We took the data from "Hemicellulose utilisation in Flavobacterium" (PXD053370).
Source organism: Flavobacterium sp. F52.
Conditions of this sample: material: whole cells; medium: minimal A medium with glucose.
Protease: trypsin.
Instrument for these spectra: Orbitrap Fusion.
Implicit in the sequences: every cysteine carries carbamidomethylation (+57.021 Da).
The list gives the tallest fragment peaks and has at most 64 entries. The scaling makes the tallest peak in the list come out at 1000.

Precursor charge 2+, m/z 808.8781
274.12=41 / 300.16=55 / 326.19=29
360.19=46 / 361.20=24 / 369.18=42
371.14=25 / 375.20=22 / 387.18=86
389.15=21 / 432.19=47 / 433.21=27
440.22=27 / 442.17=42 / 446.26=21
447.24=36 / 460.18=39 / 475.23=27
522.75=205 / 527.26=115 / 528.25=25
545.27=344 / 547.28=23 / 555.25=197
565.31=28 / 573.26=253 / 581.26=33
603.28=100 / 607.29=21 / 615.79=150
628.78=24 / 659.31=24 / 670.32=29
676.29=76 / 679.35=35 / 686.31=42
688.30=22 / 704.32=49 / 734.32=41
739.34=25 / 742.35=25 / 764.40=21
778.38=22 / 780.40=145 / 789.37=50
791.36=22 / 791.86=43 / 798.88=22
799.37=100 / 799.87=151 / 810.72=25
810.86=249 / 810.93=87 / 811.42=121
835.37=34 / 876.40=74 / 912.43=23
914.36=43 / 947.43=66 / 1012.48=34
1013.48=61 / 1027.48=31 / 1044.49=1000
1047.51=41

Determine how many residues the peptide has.
15 residues.

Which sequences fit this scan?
{"IADSWPASIDDAEAR": "99%"}

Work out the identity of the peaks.
1044.49 → y10
545.27 → a5
573.26 → b5
522.75 → y10²⁺
555.25 → b5-H2O
799.87 → prec-H2O²⁺
615.79 → y11²⁺
387.18 → b4
676.29 → y6
876.40 → y8
947.43 → y9
300.16 → b3
789.37 → y7
369.18 → b4-H2O
274.12 → internal SW
460.18 → internal ADSW
1027.48 → y10-NH3
670.32 → b6
659.31 → y12²⁺
375.20 → y3
607.29 → y11-NH3²⁺

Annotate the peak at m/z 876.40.
That's y8 at m/z 876.40, in other words the last 8 residues (SIDDAEAR), charge 1+.